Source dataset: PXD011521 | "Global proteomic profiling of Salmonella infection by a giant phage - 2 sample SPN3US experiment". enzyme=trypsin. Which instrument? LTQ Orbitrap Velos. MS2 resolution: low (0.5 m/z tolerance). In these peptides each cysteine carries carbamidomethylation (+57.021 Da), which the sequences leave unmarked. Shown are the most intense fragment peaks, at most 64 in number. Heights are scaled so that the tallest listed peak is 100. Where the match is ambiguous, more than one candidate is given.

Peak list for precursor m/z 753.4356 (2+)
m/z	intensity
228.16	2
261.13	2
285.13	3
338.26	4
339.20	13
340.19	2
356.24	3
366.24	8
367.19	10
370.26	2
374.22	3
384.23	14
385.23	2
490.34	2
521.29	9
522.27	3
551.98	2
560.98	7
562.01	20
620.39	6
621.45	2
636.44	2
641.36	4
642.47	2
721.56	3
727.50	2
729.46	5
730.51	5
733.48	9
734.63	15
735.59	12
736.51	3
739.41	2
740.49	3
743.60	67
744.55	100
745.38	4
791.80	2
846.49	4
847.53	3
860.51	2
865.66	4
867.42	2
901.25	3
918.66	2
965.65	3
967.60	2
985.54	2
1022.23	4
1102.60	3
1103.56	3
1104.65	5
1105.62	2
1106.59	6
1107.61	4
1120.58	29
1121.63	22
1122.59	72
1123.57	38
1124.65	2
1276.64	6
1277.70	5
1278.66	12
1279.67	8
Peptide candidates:
  QVGVP[Oxidation]YIIVFLNK | 0.70
Precursor neutral mass: 1504.857 Da
Explained peaks: 228.16: b2, 261.13: y2, 285.13: b3, 366.24: b4-H2O, 367.19: b4-NH3, 374.22: y3, 384.23: b4, 385.23: b4 M+1, 521.29: y4, 522.27: y4 M+1, 562.01: y9++, 620.39: y5, 621.45: y5 M+1, 733.48: y6, 744.55: parent-H2O++, 846.49: y7, 967.60: b9-H2O, 985.54: b9, 1122.59: y9, 1123.57: y9 M+1, 1278.66: y11, 1279.67: y11 M+1